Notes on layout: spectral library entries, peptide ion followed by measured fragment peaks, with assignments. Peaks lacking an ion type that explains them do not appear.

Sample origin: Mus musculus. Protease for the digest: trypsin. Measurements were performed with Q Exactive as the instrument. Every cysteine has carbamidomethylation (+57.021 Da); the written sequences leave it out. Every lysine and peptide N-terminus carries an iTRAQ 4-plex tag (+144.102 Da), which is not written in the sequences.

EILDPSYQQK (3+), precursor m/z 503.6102
(101.071,41) [Q immonium]; (136.076,545) [Y immonium]; (145.109,222) [intact tag]; (246.156,59) [a1]; (274.152,152) [b1]; (291.215,999) [y1]; (387.236,178) [b2]; (401.263,85) [y2-18];
(402.246,219) [y2-17]; (419.274,125) [y2]; (500.321,163) [b3]; (529.322,69) [y3-18]; (530.305,241) [y3-17]; (547.333,59) [y3]; (615.347,712) [b4]; (710.397,54) [y4];
(781.422,94) [b6-18]
Probability: 0.99

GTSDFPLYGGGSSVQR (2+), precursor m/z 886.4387
(120.081,32) [F immonium]; (136.075,57) [Y immonium]; (145.108,123) [intact tag]; (158.092,48) [y1-17]; (174.136,82) [a1]; (175.119,278) [y1]; (183.149,55) [internal PL-28]; (202.129,86) [b1];
(211.144,44) [internal PL]; (275.183,79) [a2]; (286.151,82) [y2-17]; (303.177,79) [b2]; (362.215,62) [a3]; (372.200,69) [b3-18]; (390.211,83) [b3]; (402.245,34) [y3];
(487.226,138) [b4-18]; (505.238,999) [b4]; (624.311,120) [a5]; (652.307,180) [b5]; (690.354,35) [y7]; (730.346,34) [y8-17]; (747.375,197) [y8]; (749.362,50) [b6];
(862.442,70) [b7]; (893.414,43) [y9-17]; (910.440,164) [y9]; (1023.519,84) [y10]; (1102.564,39) [y11-18]; (1103.561,46) [y11-18 13C]; (1120.575,486) [y11]; (1249.644,29) [y12-18];
(1267.640,200) [y12]; (1469.703,33) [b14]
Probability: 0.99